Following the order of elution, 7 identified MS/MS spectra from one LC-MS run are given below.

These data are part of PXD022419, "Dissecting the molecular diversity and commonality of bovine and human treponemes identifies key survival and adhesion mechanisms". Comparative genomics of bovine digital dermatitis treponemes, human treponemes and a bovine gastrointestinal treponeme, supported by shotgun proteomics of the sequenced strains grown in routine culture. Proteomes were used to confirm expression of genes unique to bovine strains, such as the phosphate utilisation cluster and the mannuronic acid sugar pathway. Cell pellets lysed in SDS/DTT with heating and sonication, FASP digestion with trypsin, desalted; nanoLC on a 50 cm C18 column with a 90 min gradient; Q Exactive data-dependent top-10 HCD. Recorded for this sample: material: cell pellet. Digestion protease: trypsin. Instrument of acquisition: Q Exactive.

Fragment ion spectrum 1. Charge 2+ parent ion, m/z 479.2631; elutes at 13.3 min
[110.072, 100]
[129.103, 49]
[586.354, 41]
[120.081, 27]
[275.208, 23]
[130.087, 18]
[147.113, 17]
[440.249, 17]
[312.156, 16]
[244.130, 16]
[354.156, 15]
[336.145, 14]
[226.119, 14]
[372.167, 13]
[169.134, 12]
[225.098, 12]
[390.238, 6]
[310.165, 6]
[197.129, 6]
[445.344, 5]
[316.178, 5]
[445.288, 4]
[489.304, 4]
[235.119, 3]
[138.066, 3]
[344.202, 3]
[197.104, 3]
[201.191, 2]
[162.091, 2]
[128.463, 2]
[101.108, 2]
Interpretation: FSHPVDKK (0.99)
Mods: none | Calculated mass: 956.5080 Da | Observed mass: 956.512 Da | Residues the ladder does not order: F1-H3
Peak assignments: 110.07 (imm(H)) | 129.10 (y1-H2O) | 586.35 (y5) | 120.08 (imm(F)) | 275.21 (y2) | 130.09 (y1-NH3) | 147.11 (y1) | 440.25 (int. PVDK) | 312.16 (int. PVD) | 244.13 (int. DK) | 354.16 (b3-H2O) | 372.17 (b3) | 169.13 (int. PV-CO) | 225.10 (int. SH) | 390.24 (y3) | 197.13 (int. PV) | 489.30 (y4) | 235.12 (int. HP) | 197.10 (int. SH-CO) | 101.11 (imm(K))

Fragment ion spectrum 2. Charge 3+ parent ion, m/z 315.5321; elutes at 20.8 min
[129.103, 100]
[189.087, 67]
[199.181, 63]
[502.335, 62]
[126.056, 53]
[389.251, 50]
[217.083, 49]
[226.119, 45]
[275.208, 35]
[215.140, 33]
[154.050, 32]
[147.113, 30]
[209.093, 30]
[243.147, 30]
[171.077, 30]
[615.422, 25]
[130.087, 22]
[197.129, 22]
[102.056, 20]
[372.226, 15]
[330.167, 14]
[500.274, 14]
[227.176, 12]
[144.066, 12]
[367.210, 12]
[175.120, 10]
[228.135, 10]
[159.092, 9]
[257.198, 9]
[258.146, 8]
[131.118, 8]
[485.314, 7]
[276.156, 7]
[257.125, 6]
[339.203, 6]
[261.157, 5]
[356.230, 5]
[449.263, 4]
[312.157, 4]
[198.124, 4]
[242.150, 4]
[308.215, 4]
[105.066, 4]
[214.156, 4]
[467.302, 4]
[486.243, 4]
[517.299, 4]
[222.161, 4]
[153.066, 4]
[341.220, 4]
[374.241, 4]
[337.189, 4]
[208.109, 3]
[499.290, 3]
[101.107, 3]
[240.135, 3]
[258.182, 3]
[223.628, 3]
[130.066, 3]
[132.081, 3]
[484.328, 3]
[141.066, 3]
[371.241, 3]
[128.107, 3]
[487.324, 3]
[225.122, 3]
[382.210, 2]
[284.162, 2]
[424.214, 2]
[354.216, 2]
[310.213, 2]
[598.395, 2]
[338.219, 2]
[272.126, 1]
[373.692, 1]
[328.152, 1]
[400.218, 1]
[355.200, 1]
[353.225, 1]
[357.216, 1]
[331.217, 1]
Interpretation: SELIINKK (0.99)
Mods: none | Calculated mass: 943.5702 Da | Observed mass: 943.574 Da | Residues the ladder does not order: S1-E2
Peak assignments: 129.10 (y1-H2O) | 189.09 (a2) | 502.34 (y4) | 389.25 (y3) | 217.08 (b2) | 275.21 (y2) | 147.11 (y1) | 615.42 (y5) | 130.09 (y1-NH3) | 102.06 (imm(E)) | 372.23 (y3-NH3) | 330.17 (b3) | 257.20 (y2-H2O) | 485.31 (y4-NH3) | 356.23 (int. INK) | 312.16 (b3-H2O) | 308.22 (y5 2+) | 341.22 (int. IIN) | 101.11 (imm(K)) | 258.18 (y2-NH3) | 484.33 (y4-H2O) | 371.24 (y3-H2O) | 598.40 (y5-NH3)

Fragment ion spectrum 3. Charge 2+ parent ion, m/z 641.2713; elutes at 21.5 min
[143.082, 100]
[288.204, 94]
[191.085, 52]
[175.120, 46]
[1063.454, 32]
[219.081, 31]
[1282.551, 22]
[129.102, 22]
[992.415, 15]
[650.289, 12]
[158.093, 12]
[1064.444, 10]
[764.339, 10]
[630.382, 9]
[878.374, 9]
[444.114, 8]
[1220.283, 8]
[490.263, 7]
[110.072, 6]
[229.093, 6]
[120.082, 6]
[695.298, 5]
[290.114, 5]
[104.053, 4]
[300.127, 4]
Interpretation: SMANNNC(+57.02)SDLR (0.99)
Mods: carbamidomethylation on C7 | Calculated mass: 1280.5238 Da | Observed mass: 1280.528 Da | Residues the ladder does not order: S1-M2, S8-D9
Peak assignments: 288.20 (y2) | 191.09 (a2) | 175.12 (y1) | 1063.45 (y9) | 219.08 (b2) | 992.42 (y8) | 650.29 (y5) | 158.09 (y1-NH3) | 764.34 (y6) | 878.37 (y7) | 490.26 (y4) | 229.09 (int. NN) | 290.11 (b3) | 104.05 (imm(M))

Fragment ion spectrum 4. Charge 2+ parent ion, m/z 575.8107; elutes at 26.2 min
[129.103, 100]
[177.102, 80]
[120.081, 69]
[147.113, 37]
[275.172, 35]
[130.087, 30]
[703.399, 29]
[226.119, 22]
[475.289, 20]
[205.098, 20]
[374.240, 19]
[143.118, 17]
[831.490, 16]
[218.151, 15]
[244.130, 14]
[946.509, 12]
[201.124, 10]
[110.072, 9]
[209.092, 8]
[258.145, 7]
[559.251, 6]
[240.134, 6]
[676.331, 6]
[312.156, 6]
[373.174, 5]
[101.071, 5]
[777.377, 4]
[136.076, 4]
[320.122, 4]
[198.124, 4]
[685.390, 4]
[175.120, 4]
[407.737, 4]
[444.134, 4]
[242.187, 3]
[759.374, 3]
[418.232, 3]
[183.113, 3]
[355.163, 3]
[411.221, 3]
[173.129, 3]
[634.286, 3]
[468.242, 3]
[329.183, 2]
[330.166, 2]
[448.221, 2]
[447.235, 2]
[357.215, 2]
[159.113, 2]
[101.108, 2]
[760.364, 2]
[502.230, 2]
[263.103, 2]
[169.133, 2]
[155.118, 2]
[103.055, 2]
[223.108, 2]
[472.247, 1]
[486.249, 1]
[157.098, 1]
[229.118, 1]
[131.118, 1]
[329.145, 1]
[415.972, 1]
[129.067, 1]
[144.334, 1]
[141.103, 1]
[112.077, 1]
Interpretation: GFDKEVTVGAK (0.99)
Mods: none | Calculated mass: 1149.6030 Da | Observed mass: 1149.607 Da | Residues the ladder does not order: G1-F2, E5-V6
Peak assignments: 129.10 (y1-H2O) | 177.10 (a2) | 120.08 (imm(F)) | 147.11 (y1) | 275.17 (y3) | 130.09 (y1-NH3) | 703.40 (y7) | 475.29 (y5) | 205.10 (b2) | 374.24 (y4) | 831.49 (y8) | 218.15 (y2) | 244.13 (int. DK) | 946.51 (y9) | 201.12 (y2-NH3) | 258.15 (y3-NH3) | 559.25 (b5-H2O) | 676.33 (b6) | 312.16 (int. EVT-H2O) | 373.17 (int. DKE) | 101.07 (int. GA-CO) | 777.38 (b7) | 320.12 (b3) | 685.39 (y7-H2O) | 407.74 (y8-NH3 2+) | 759.37 (b7-H2O) | 355.16 (int. DKE-H2O) | 329.18 (int. TVGA) | 330.17 (int. EVT) | 448.22 (b4) | 357.22 (y4-NH3) | 101.11 (imm(K)) | 760.36 (b7-NH3) | 263.10 (int. FD) | 157.10 (int. VG) | 229.12 (int. EV) | 129.07 (int. GA)

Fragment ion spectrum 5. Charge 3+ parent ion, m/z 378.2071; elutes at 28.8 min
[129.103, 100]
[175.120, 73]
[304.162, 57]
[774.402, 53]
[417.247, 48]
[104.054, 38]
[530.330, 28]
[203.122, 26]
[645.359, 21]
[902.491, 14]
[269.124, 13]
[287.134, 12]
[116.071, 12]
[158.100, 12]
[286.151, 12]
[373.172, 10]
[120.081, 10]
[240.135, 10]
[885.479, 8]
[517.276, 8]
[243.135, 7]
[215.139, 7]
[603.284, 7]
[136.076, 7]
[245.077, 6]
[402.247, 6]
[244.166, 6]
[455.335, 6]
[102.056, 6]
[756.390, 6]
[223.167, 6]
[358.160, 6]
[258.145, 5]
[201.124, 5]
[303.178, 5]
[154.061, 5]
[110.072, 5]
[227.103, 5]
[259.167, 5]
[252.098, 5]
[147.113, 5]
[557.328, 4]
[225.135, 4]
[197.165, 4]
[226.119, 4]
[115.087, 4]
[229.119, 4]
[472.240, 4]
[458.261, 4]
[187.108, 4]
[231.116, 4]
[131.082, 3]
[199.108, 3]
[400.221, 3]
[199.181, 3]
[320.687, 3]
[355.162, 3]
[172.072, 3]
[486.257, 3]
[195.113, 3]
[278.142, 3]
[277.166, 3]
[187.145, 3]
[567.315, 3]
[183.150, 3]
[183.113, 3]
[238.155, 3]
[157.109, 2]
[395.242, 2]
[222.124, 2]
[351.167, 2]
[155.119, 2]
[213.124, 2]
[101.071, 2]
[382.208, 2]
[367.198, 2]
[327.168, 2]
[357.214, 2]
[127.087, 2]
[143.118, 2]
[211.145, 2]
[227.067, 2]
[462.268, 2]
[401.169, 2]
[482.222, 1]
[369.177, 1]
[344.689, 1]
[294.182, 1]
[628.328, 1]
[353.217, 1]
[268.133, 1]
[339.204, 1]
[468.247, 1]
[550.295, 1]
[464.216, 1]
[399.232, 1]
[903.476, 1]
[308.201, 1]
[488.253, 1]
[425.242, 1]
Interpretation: MVKEDLIER (0.99)
Mods: none | Calculated mass: 1131.5958 Da | Observed mass: 1131.599 Da | Residues the ladder does not order: M1-V2
Peak assignments: 175.12 (y1) | 304.16 (y2) | 774.40 (y6) | 417.25 (y3) | 104.05 (imm(M)) | 530.33 (y4) | 203.12 (a2) | 645.36 (y5) | 902.49 (y7) | 287.13 (y2-NH3) | 286.15 (y2-H2O) | 373.17 (int. KED) | 240.14 (int. KE-H2O) | 885.48 (y7-NH3) | 243.14 (int. IE) | 215.14 (int. IE-CO) | 603.28 (b5) | 245.08 (int. ED) | 102.06 (imm(E)) | 756.39 (y6-H2O) | 358.16 (int. EDL) | 258.15 (int. KE) | 201.12 (int. DL-CO) | 229.12 (int. DL) | 472.24 (int. VKED) | 231.12 (b2) | 400.22 (y3-NH3) | 355.16 (int. KED-H2O) | 486.26 (int. KEDL) | 157.11 (y1-H2O) | 357.21 (int. VKE) | 227.07 (int. ED-H2O) | 628.33 (y5-NH3) | 339.20 (int. VKE-H2O) | 399.23 (y3-H2O) | 488.25 (b4)

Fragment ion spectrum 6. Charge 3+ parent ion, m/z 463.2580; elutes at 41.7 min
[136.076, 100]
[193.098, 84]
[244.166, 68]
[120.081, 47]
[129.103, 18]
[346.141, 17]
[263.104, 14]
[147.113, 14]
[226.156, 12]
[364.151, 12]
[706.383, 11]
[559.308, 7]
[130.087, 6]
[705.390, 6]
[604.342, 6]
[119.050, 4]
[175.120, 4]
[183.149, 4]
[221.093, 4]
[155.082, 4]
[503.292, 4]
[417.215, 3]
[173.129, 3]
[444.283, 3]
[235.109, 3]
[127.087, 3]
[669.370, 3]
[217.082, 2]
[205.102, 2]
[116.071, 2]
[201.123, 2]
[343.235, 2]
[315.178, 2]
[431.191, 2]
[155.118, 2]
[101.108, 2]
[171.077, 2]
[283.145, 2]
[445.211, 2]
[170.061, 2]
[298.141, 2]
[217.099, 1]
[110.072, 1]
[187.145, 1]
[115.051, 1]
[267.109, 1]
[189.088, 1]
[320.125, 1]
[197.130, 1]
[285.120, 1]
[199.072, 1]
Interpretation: GGSTIGPITTTNLR (0.90)
Mods: none | Calculated mass: 1386.7467 Da | Observed mass: 1386.752 Da | Residues the ladder does not order: S3-I8, T11-L13
Peak assignments: 705.39 (y6) | 604.34 (y5) | 175.12 (y1) | 503.29 (y4) | 115.05 (b2) | 285.12 (b4-H2O)

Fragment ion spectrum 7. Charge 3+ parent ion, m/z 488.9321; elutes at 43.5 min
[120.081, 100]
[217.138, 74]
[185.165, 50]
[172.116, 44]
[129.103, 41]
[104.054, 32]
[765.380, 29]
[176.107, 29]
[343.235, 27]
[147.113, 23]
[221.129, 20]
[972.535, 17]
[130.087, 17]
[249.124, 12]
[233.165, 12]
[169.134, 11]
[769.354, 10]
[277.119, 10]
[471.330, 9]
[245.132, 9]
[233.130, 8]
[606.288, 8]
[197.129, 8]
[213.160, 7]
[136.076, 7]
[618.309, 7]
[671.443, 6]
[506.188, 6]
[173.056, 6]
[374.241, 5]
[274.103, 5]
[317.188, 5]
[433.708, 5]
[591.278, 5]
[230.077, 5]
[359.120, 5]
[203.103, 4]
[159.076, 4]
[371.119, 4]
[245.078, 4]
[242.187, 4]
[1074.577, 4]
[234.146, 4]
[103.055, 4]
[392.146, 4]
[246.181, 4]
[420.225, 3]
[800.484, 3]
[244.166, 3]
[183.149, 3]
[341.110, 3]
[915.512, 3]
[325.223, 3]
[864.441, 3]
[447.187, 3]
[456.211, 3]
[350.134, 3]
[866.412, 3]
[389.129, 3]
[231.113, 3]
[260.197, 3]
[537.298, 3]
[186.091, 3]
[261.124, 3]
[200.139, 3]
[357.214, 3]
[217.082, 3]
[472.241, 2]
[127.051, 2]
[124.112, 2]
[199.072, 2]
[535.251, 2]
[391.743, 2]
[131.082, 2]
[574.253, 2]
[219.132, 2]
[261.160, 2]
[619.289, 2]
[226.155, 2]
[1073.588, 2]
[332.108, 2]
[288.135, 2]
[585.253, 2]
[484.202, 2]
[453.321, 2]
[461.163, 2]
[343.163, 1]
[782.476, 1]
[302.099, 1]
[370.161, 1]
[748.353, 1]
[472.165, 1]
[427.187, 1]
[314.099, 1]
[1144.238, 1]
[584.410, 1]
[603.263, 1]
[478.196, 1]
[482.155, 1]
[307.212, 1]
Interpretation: MLFTGDESLKPVK (0.99)
Mods: none | Calculated mass: 1463.7694 Da | Observed mass: 1463.774 Da | Residues the ladder does not order: M1-L2
Peak assignments: 120.08 (imm(F)) | 217.14 (a2) | 129.10 (y1-H2O) | 104.05 (imm(M)) | 343.24 (y3) | 147.11 (y1) | 221.13 (int. FT-CO) | 972.54 (y9) | 130.09 (y1-NH3) | 249.12 (int. FT) | 233.17 (int. LF-CO) | 169.13 (int. PV-CO) | 471.33 (y4) | 245.13 (b2) | 197.13 (int. PV) | 671.44 (y6) | 173.06 (int. GD) | 274.10 (int. TGD) | 159.08 (int. TG) | 245.08 (int. DE) | 242.19 (int. LK) | 246.18 (y2) | 800.48 (y7) | 915.51 (y8) | 325.22 (y3-H2O) | 389.13 (int. GDES) | 231.11 (int. FT-H2O) | 537.30 (y10 2+) | 217.08 (int. ES) | 199.07 (int. ES-H2O) | 391.74 (y7-H2O 2+) | 131.08 (int. TG-CO) | 261.16 (int. LF) | 226.16 (int. KP) | 1073.59 (y10) | 332.11 (int. DES) | 453.32 (y4-H2O) | 782.48 (y7-H2O) | 302.10 (int. GDE) | 314.10 (int. DES-H2O) | 584.41 (y5)